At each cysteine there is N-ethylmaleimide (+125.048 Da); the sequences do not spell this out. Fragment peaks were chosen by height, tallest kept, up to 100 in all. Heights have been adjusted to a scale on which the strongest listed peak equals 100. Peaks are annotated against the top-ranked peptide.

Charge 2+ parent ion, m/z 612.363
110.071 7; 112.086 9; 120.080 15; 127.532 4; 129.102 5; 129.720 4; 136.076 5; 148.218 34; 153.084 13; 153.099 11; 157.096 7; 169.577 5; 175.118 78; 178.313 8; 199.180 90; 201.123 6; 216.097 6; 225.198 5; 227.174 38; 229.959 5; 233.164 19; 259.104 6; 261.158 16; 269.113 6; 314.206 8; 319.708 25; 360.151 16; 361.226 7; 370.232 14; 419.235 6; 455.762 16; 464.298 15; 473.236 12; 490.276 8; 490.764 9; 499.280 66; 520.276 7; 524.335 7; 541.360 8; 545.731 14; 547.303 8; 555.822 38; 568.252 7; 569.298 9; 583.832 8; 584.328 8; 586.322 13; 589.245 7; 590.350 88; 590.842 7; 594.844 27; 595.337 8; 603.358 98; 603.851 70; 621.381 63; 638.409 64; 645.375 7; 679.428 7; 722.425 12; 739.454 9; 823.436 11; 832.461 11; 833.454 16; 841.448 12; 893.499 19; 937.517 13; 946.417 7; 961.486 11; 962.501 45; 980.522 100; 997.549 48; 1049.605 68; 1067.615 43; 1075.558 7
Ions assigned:
175.12  y1+ +R
541.36  y4+ +PLR
638.41  y5+ +P
319.71  y5++
739.45  y6+ +T
370.23  y6++
455.76  y8++ +GN
997.55  y9+ +S
499.28  y9++
555.82  y10++ +I
227.17  b2+ +LI
314.21  b3+ +S
586.32  b6+ +GNT
893.50  b9+ +PPL
1049.61  b10+ +R
524.34  y4-NH3+
621.38  y5-NH3+
722.43  y6-NH3+
361.23  y6-H2O++
980.52  y9-NH3+
490.28  y9-H2O++
490.76  y9-NH3++
547.30  y10-NH3++
569.30  b6-NH3+
199.18  a2+
603.36  parent-H2O++
603.85  parent-NH3++
201.12  int. IS
216.10  int. NT
259.10  int. SGN
360.15  int. SGNT
464.30  int. PPLR
112.09  immonium R-NH3
Suggested sequence: LISGNTPPLRR (99%)
Modifications: none | Formula: C53H94N18O15 | Calculated mass: 1222.7146 Da | Share of listed intensity explained: 65% | Neutral mass: 1222.711 Da | Specificity: one end was not made by the enzyme

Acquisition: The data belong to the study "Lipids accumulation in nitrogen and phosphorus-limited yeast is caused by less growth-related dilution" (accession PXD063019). Organisms in this study: Yarrowia lipolytica and Rhodotorula toruloides. The sample: strain: IFO0880; material: cells; method: label-free data-dependent acquisition, Orbitrap Fusion Lumos. The peptides come from proteins digested with trypsin. Fragmented using HCD.